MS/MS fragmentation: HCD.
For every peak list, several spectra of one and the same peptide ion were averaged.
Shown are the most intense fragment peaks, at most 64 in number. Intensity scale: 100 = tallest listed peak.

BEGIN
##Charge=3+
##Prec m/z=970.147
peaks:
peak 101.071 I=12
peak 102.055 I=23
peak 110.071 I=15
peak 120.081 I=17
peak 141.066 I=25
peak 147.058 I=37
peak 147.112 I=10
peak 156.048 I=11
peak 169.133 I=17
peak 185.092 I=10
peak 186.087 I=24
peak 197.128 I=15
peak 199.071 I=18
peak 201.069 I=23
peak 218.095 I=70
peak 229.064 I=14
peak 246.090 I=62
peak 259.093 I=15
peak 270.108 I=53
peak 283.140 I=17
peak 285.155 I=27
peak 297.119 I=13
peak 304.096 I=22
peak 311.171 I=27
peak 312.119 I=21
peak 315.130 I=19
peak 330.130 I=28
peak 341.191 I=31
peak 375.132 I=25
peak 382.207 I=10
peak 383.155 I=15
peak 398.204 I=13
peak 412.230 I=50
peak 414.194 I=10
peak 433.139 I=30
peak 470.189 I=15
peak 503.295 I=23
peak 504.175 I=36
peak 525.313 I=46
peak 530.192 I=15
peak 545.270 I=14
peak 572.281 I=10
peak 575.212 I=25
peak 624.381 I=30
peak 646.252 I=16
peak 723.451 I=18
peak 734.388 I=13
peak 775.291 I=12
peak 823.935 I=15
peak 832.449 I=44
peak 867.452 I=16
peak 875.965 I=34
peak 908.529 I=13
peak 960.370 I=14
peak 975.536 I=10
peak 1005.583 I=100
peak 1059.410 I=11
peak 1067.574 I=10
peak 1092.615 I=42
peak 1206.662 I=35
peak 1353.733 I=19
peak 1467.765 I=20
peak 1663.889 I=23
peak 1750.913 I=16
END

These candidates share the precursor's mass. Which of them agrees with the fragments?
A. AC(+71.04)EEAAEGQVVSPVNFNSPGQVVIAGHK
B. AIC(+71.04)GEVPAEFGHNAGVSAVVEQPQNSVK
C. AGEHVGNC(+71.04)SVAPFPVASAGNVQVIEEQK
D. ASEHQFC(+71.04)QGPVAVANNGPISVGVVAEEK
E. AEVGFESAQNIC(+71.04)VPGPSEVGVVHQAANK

It's A: AC(+71.04)EEAAEGQVVSPVNFNSPGQVVIAGHK. Matched fragment ions of the b and y series: 26 for A, 1 for B, 2 for C, 2 for D and 1 for E.

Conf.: 0.99
Assigned peaks:
1005.583  y10
218.095  a2
246.090  b2
412.230  y4
525.313  y5
832.449  y16++
1092.615  y11
504.175  b4
1206.662  y12
875.965  y17++
341.191  y3
624.381  y6
433.139  internal C(+71.04)EE
330.130  internal EEA
311.171  internal PVN
285.155  internal GQV
375.132  b3
575.212  b5
186.087  internal GQ
102.055  imm. E
1663.889  y16
503.295  y10++
304.096  internal C(+71.04)E
312.119  internal EEA-H2O
1467.765  y14
1353.733  y13
315.130  internal EGQ
723.451  y7
169.133  internal PV-CO
283.140  internal PGQ
120.081  imm. F
1750.913  y17
646.252  b6
867.452  y17-NH3++
197.128  internal PV
259.093  internal EE
110.071  imm. H
823.935  y16-NH3++
960.370  b9
908.529  y9
398.204  internal SPVN
297.119  internal EGQ-H2O
734.388  y14++
775.291  b7
101.071  imm. Q
382.207  internal PGQV
414.194  internal EGQV
572.281  internal PVNFN
147.112  y1
185.092  internal SP
1067.574  y21++